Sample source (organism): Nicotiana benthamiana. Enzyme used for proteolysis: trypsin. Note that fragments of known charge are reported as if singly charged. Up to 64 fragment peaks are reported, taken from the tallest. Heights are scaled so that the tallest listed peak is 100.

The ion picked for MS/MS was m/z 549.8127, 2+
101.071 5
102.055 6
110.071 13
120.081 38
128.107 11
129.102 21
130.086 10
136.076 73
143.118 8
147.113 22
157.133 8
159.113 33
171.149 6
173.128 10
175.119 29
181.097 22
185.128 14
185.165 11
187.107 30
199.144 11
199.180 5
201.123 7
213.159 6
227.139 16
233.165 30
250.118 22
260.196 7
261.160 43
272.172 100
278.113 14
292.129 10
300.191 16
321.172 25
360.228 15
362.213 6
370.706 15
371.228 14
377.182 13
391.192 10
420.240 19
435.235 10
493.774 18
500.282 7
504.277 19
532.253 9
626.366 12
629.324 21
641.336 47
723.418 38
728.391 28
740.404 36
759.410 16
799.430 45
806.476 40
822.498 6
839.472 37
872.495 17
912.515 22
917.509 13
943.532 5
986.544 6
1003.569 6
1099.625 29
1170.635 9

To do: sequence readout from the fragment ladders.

At charge 2+, a precursor m/z of 549.8127 gives a neutral mass of 1097.611 Da.

y series, read from the C-terminus, starting from water plus a proton (19.018):
y1 175.119: +156.101 = R
y2 272.172: +97.053 = P
y4 500.282: +228.110 = tentatively D + L/I, or E + V, or M + P, order unknown
y5 629.324: +129.042 = E
y6 728.391: +99.067 = V
y7 799.430: +71.039 = A
y8 912.515: +113.085 = L/I
Taking the last y ion from MH+ leaves 186.10 = tentatively S + V, order unknown

b ladder, read from the N-terminal end, beginning with a proton (1.007):
b2 187.107: +186.100 = tentatively S + V, order unknown
b3 300.191: +113.084 = L/I
b4 371.228: +71.037 = A

Sequence with mass gaps: [186.100]LAVE[228.110]PR. L stands for leucine or isoleucine, which have the same mass.

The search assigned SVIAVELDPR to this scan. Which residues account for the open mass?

Gap 186.100 -> SV (186.100)
Gap 228.110 -> LD (228.111)
Whole peptide: calculated 1097.608 Da, measured 1097.611.

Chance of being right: 99%
Fragment assignments:
| m/z | ion |
|---|---|
| 272.172 | y(2) |
| 799.430 | y(7) |
| 159.113 | a(2) |
| 187.107 | b(2) |
| 175.119 | y(1) |
| 728.391 | y(6) |
| 912.515 | y(8) |
| 629.324 | y(5) |
| 300.191 | b(3) |
| 371.228 | b(4) |
| 500.282 | y(4) |
| 102.055 | E immonium |